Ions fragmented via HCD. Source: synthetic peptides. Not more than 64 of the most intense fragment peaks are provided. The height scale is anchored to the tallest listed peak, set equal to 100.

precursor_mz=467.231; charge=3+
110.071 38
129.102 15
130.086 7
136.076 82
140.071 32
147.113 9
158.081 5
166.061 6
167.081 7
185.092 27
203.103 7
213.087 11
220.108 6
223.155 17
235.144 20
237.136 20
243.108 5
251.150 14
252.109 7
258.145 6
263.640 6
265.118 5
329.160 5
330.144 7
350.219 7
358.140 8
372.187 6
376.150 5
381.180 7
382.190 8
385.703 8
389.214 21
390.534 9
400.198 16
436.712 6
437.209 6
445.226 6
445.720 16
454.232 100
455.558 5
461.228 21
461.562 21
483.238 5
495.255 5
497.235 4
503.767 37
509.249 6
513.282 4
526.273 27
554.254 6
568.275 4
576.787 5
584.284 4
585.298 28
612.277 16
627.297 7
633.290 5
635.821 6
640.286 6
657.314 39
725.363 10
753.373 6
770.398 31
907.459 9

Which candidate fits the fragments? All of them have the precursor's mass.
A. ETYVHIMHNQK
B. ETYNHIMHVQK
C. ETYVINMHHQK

A
Ion matches (b and y): 14 for A, 5 for B and 7 for C.

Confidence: 0.99
Ion assignments:
| m/z | ion |
|---|---|
| 110.07 | immonium H |
| 129.10 | y1-H2O |
| 130.09 | y1-NH3 |
| 136.08 | immonium Y |
| 147.11 | y1 |
| 203.10 | a2 |
| 213.09 | b2-H2O |
| 223.16 | internal HI-CO |
| 237.14 | internal VH |
| 243.11 | internal NQ |
| 251.15 | internal HI |
| 252.11 | internal HN |
| 258.15 | y2-NH3 |
| 263.64 | y4^2 |
| 265.12 | internal TY |
| 329.16 | y5^2 |
| 350.22 | internal VHI |
| 372.19 | b6^2 |
| 376.15 | b3-H2O |
| 382.19 | internal HIM |
| 385.70 | y6^2 |
| 389.21 | y3 |
| 390.53 | y9^3 |
| 400.20 | internal YVH |
| 445.72 | y7-NH3^2 |
| 454.23 | y7^2 |
| 461.23 | parent-H2O^3 |
| 461.56 | parent-H2O^3 13C |
| 495.26 | y8-NH3^2 |
| 497.24 | b8-H2O^2 |
| 503.77 | y8^2 |
| 509.25 | y4-NH3 |
| 513.28 | internal YVHI |
| 526.27 | y4 |
| 554.25 | b9-H2O^2 |
| 576.79 | y9-NH3^2 |
| 585.30 | y9^2 |
| 612.28 | b5-H2O |
| 635.82 | y10^2 |
| 640.29 | y5-NH3 |
| 657.31 | y5 |
| 725.36 | b6-H2O |
| 753.37 | y6-NH3 |
| 770.40 | y6 |
| 907.46 | y7 |